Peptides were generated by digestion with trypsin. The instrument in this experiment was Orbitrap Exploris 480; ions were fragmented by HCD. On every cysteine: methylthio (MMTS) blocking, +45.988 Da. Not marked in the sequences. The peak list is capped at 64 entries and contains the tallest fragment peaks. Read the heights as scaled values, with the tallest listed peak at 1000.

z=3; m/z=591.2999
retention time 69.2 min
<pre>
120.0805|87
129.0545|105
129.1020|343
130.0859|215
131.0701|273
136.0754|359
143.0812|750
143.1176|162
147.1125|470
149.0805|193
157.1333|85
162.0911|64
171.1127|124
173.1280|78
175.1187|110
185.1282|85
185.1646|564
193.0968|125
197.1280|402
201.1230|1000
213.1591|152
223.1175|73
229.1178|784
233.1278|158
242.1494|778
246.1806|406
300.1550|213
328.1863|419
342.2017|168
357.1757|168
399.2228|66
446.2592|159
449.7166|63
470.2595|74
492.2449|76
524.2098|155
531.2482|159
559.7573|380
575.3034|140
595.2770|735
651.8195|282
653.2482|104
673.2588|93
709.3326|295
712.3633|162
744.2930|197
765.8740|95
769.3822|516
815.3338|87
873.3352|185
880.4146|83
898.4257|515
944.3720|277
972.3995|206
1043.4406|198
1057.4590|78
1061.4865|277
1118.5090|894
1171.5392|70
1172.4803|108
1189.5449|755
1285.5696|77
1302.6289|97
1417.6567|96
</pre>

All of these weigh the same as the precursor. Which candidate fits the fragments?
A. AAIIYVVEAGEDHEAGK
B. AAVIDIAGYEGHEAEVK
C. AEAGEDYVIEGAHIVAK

B = AAVIDIAGYEGHEAEVK. A count of matched b and y ions gives 2 for A, 22 for B and 1 for C.

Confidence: 99%
Assignments: 129.1020 y1-H2O, 130.0859 y1-NH3, 136.0754 Imm-Y, 143.0812 b2, 143.1176 int AV-CO, 147.1125 y1, 157.1333 int IA-CO, 171.1127 int AV, 185.1282 int IA, 185.1646 int VI-CO, 201.1230 int ID-CO, 213.1591 int VI, 229.1178 int ID, 242.1494 b3, 246.1806 y2, 300.1550 int DIA, 328.1863 int VID, 342.2017 int IDI, 357.1757 int DIAG, 399.2228 int AVID, 446.2592 y4, 449.7166 y8^2, 470.2595 b5, 531.2482 y9^2, 559.7573 y10^2, 575.3034 y5, 595.2770 y11^2, 651.8195 y12^2, 709.3326 y13^2, 712.3633 y6, 765.8740 y14^2, 769.3822 y7, 880.4146 y8-H2O, 898.4257 y8, 1061.4865 y9, 1118.5090 y10, 1171.5392 y11-H2O, 1189.5449 y11, 1302.6289 y12, 1417.6567 y13